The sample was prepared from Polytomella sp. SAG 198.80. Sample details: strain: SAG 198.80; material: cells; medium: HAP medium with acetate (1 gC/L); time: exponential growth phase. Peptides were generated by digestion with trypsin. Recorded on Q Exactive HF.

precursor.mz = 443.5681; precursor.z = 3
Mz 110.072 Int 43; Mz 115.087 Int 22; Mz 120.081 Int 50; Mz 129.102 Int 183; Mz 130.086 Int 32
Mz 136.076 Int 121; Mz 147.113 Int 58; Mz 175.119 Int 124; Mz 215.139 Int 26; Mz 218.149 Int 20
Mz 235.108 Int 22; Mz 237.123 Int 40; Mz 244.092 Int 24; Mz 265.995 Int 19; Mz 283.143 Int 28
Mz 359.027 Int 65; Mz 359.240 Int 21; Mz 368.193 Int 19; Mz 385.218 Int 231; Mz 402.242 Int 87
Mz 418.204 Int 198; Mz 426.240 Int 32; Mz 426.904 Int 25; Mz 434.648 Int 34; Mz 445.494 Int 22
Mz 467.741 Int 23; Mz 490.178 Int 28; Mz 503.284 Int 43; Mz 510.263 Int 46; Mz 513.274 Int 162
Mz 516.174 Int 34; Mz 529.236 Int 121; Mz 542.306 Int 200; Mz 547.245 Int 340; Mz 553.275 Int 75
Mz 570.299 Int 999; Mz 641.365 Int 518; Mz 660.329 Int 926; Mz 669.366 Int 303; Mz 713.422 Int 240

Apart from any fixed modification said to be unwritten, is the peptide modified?
None.

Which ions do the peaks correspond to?
175.119 y1, 418.204 y3, 547.245 y4, 660.329 y5, 385.218 b3, 513.274 b4, 570.299 b5, 669.366 b6, 529.236 y4-H2O, 368.193 b3-NH3, 553.275 b5-NH3, 542.306 a5, 244.092 internal DQ

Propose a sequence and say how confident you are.
RIDQGVLENER
Certainty: very strong, 99%

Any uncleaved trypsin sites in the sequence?
The peptide has 1, after R1.